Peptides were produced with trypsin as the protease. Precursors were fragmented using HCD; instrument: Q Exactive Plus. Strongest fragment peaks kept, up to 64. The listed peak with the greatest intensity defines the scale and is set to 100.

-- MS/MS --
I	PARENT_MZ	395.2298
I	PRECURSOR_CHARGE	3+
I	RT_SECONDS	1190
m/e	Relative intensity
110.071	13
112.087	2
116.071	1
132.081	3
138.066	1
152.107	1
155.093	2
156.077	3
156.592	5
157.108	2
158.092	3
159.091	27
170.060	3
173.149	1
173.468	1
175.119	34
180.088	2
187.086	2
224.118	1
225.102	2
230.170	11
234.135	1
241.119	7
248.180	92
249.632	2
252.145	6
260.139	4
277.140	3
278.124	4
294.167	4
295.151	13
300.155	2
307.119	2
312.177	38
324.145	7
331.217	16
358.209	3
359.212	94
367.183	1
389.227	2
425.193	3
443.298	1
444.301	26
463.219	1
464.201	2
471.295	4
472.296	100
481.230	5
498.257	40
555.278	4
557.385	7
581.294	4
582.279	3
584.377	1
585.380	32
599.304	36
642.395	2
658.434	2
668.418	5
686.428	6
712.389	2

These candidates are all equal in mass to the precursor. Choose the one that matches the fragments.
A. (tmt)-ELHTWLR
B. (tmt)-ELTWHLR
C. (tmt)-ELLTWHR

C; (tmt)-ELLTWHR. Matched b and y ions stand at 4 for A, 4 for B and 12 for C.

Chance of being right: 99%
Peak identities: 175.119 y1, 312.177 y2, 156.592 y2++, 498.257 y3, 249.632 y3++, 599.304 y4, 300.155 y4++, 712.389 y5, 359.212 b1, 472.296 b2, 585.380 b3, 686.428 b4, 157.108 y1-H2O, 158.092 y1-NH3, 294.167 y2-H2O, 295.151 y2-NH3, 481.230 y3-NH3, 241.119 y3-NH3++, 581.294 y4-H2O, 582.279 y4-NH3, 668.418 b4-H2O, 331.217 a1, 444.301 a2, 557.385 a3, 658.434 a4, 389.227 parent-H2O+++, 324.145 internal WH, 425.193 internal TWH, 110.071 immonium H, 112.087 immonium R-NH3, 159.091 immonium W, 230.170 tag ion